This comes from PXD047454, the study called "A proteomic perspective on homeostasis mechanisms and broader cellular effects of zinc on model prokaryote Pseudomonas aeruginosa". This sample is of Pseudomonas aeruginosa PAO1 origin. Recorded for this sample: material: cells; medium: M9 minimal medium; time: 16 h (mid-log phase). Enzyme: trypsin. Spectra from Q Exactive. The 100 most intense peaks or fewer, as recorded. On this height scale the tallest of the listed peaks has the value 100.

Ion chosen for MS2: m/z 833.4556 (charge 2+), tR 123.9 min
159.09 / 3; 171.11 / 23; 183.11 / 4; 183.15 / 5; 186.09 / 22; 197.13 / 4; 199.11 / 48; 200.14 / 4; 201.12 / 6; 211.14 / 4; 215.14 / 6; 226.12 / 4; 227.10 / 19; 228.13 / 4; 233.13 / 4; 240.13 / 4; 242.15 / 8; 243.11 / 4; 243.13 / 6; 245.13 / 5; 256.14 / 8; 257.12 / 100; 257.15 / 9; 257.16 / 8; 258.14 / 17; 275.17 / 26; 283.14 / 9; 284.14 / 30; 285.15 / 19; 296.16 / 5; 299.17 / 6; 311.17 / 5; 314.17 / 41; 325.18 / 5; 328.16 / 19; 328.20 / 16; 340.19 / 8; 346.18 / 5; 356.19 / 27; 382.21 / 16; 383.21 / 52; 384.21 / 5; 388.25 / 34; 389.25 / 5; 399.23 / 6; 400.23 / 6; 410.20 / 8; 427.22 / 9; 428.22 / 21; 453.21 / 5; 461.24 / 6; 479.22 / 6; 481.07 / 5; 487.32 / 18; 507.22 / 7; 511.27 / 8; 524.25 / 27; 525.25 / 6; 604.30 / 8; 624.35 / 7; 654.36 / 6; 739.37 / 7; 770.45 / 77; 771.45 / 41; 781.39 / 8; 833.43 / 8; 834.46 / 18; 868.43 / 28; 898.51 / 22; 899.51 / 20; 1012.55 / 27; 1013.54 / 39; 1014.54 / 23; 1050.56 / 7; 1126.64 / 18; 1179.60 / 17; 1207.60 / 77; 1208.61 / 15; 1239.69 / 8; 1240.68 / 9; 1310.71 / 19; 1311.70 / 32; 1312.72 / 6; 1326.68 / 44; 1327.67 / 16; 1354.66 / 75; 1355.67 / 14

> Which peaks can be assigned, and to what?
275.17 is y2 +QK, 388.25 is y3 +I, 487.32 is y4 +V, 770.45 is y6 +PW, 898.51 is y8 +GA, 1012.55 is y9 +N, 1239.69 is y11 +NI, 1310.71 is y12 +A, 257.12 is b3 +AGQ, 356.19 is b4 +V, 427.22 is b5 +A, 654.36 is b7 +NI, 1179.60 is b12, 257.16 is y2-H2O, 258.14 is y2-NH3, 410.20 is b5-NH3, 524.25 is b6-NH3, 328.20 is a4, 399.23 is a5, 226.12 is GAP internal, 285.15 is GQV internal, 299.17 is QVA internal, 383.21 is PWV internal, 159.09 is immonium W, 384.21 is PWV internal iso1, 525.25 is b6-NH3 iso1, 771.45 is y6 iso1, 899.51 is y8 iso1

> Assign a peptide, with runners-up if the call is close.
AGQVANINGAPWVIQK (very high)
Looks chimeric with: RAAEPQQSPIEFPTP/2 at m/z 834.42, with 314.17 is y3, 428.22 is b4, 781.39 is b7, 868.43 is b8, 1207.60 is b11, 1354.66 is b12